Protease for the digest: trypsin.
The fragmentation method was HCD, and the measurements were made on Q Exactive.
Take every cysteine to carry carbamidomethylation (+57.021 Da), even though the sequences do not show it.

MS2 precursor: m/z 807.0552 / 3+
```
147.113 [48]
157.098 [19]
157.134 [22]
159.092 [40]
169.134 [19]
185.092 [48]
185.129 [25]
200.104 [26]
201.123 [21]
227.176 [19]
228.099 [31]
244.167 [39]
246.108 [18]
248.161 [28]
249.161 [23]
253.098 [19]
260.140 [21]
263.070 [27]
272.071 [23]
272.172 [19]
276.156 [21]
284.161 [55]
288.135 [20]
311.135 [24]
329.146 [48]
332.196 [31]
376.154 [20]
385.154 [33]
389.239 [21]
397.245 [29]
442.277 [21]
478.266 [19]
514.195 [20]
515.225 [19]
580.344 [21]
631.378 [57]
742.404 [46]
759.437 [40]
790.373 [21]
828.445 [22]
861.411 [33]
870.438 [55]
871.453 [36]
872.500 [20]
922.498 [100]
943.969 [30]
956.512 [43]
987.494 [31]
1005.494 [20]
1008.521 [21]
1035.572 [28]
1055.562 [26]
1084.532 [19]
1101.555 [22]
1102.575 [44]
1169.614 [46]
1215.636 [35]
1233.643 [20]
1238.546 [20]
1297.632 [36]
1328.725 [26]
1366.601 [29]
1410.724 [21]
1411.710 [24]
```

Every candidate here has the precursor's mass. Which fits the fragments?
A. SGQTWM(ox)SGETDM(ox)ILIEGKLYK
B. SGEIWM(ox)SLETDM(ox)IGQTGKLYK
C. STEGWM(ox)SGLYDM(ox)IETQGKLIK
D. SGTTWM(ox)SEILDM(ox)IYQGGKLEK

SGTTWM(ox)SEILDM(ox)IYQGGKLEK, option D. Looking at matched b and y ions, we get 1 for A, 1 for B, 1 for C and 12 for D.

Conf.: 99%
Interpreted peaks: y1 at 147.113, y2 at 276.156, y3 at 389.239, y6 at 631.378, y7 at 759.437, y8 at 922.498, y9 at 1035.572, y11 at 1297.632, y12 at 1410.724, y15++ at 870.438, y16++ at 943.969, b3 at 246.108, y7-NH3 at 742.404, y11-CH4SO at 1233.643, b3-H2O at 228.099, b4-H2O at 329.146, b5-H2O at 515.225, internal-LDM(ox) at 376.154, imm(W) at 159.092